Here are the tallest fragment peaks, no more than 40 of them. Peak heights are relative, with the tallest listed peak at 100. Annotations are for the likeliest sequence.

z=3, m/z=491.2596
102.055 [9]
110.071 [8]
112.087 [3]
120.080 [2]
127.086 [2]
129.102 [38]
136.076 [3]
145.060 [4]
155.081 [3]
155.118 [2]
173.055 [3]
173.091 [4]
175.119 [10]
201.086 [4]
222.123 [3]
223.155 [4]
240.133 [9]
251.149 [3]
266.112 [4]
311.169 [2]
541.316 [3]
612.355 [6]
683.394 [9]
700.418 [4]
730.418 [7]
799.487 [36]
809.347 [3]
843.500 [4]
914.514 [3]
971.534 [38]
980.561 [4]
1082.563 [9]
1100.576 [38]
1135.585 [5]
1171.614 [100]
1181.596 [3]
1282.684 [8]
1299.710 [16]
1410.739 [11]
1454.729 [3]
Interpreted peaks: 175.119 [y1]; 700.418 [y6]; 799.487 [y7]; 914.514 [y8]; 971.534 [y9]; 1100.576 [y10]; 1171.614 [y11]; 1299.710 [y12]; 173.055 [b1]; 541.316 [y4-NH3]; 612.355 [y5-NH3]; 683.394 [y6-NH3]; 1082.563 [y10-H2O]; 1282.684 [y12-NH3]; 145.060 [a1]; 173.091 [int AE-CO]; 201.086 [int AE]; 102.055 [immonium E]; 112.087 [immonium R-NH3]
Best match: [Carbamyl]-EKAEGDVAALNRR
Assignment confidence: likely, 65%
Lower-ranked matches: EK[Carbamyl]AEGDVAALNRR - long shot, 20%
Organism: Homo sapiens; Measured neutral mass: 1470.757 Da

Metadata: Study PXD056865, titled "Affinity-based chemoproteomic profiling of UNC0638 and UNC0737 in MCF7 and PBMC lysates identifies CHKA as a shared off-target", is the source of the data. Origin (species): Homo sapiens. Recorded for this sample: strain: peripheral blood mononuclear cells; material: whole cell lysate; extract: affinity pull-down on immobilised UNC0965 (biotinylated UNC0638). Proteolytic enzyme: trypsin. MS instrument: Q Exactive. Fragments with a clear isotope pattern were recalculated as singly charged ions.